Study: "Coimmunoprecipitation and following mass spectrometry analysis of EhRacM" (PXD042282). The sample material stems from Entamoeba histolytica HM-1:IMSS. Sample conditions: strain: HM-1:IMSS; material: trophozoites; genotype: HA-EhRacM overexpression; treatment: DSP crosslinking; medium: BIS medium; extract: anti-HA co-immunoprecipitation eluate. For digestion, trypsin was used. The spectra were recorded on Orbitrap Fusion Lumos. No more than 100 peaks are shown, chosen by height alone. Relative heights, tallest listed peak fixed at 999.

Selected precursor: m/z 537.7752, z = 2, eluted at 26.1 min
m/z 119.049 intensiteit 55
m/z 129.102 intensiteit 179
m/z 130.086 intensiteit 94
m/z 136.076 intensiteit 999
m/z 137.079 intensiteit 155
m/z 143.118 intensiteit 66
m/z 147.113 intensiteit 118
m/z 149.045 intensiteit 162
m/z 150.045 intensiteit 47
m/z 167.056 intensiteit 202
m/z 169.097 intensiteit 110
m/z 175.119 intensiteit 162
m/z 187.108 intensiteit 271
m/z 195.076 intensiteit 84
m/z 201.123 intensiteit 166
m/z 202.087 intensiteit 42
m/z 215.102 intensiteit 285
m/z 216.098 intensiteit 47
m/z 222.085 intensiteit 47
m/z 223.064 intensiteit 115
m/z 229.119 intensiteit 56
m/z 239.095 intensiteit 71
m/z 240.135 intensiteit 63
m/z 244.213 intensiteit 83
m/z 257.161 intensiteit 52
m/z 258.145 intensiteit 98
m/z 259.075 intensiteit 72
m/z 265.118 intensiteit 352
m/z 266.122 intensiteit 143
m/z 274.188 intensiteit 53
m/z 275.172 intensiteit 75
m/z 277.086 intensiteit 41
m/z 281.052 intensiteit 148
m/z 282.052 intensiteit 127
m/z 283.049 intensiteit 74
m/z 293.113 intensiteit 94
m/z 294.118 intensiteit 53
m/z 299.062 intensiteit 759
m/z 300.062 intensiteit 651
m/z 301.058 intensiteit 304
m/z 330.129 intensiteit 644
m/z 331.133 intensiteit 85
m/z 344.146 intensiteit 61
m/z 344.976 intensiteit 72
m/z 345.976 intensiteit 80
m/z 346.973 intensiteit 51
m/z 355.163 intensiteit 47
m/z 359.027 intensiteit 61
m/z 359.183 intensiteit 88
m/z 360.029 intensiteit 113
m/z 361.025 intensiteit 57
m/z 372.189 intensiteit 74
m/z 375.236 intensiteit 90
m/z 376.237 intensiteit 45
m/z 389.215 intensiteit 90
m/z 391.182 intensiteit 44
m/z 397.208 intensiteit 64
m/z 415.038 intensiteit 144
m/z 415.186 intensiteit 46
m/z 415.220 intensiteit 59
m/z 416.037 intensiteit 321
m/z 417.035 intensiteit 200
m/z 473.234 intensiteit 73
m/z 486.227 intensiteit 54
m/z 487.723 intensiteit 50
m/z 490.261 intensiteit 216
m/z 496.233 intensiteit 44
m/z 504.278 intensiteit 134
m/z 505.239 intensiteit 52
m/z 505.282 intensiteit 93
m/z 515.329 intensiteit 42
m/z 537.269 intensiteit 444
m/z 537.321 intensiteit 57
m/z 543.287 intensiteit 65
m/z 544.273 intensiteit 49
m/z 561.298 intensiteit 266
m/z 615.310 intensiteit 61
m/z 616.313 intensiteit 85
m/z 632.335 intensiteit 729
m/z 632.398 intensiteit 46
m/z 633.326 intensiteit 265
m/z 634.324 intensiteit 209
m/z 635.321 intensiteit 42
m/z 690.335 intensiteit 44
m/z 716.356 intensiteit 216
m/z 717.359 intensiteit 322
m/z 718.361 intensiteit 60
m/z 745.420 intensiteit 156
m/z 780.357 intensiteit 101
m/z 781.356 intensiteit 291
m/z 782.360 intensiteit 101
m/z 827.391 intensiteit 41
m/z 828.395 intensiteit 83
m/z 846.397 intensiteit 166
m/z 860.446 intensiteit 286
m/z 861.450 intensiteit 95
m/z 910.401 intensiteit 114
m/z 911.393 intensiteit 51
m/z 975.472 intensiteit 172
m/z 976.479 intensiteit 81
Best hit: VDDIAATNQK
Confidence: confident
Chemical formula: C44H75N13O18
Monoisotopic mass: 1073.5353 Da
Matched intensity: 30%
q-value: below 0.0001
Source protein: Wntless-like transmembrane domain-containing protein (EHI_139040, C4M4J4)
Taxon: Entamoeba histolytica
Measured neutral mass: 1073.536 Da
Residues whose order the peaks leave open: none
Ions assigned: 632.335 -> y6, 330.129 -> b3, 860.446 -> y8, 215.102 -> b2, 187.108 -> a2, 561.298 -> y5, 490.261 -> y4, 129.102 -> y1-H2O, 975.472 -> y9, 745.420 -> y7, 147.113 -> y1, 258.145 -> y2-NH3, 861.450 -> y8 13C, 130.086 -> y1-NH3, 389.215 -> y3, 331.133 -> b3 13C, 976.479 -> y9 13C, 275.172 -> y2, 372.189 -> y3-NH3, 473.234 -> y4-NH3, 543.287 -> y5-H2O, 344.146 -> DDI internal, 615.310 -> y6-NH3, 257.161 -> y2-H2O, 544.273 -> y5-NH3